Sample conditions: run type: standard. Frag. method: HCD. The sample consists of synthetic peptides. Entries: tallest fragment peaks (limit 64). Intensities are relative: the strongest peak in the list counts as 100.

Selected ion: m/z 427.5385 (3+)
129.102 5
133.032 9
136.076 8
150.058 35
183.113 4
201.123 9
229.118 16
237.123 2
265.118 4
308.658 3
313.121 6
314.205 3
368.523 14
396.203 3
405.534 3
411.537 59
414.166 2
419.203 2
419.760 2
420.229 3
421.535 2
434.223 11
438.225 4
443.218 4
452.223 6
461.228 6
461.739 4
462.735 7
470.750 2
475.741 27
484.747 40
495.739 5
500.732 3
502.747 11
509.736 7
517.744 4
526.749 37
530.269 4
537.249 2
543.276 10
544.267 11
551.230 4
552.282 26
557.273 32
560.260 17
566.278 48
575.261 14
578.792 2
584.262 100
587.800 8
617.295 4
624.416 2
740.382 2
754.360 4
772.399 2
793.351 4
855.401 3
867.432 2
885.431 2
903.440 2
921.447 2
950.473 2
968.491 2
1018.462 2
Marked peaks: y1 +M = 150.058; y2 +Y = 313.121; y3 +T = 414.166; y4 +H = 551.230; y6 +EI = 793.351; y7 +K = 921.447; y7^2+ = 461.228; y8^2+ +M = 526.749; y9^2+ +D = 584.262; b2 +LD = 229.118; b5 +MKE = 617.295; b7 +IH = 867.432; b7^2+ = 434.223; b8 +T = 968.491; b8^2+ = 484.747; b9^2+ +Y = 566.278; y7-18 = 903.440; y7-18^2+ = 452.223; y8-18^2+ = 517.744; y9-18^2+ = 575.261; b8-18 = 950.473; b8-18^2+ = 475.741; b9-18^2+ = 557.273; a2 = 201.123; precursor-18^3+ = 421.535; int(TY-28) = 237.123; int(TY) = 265.118; imm. Y = 136.076
Plausible peptides:
1. LDMKEIHTYM (prob. 99%)
Modifications: none | Formula: C56H89N13O17S2 | Mass error: -0.3 ppm | Share of listed intensity explained: 63% | Neutral mass: 1279.594 Da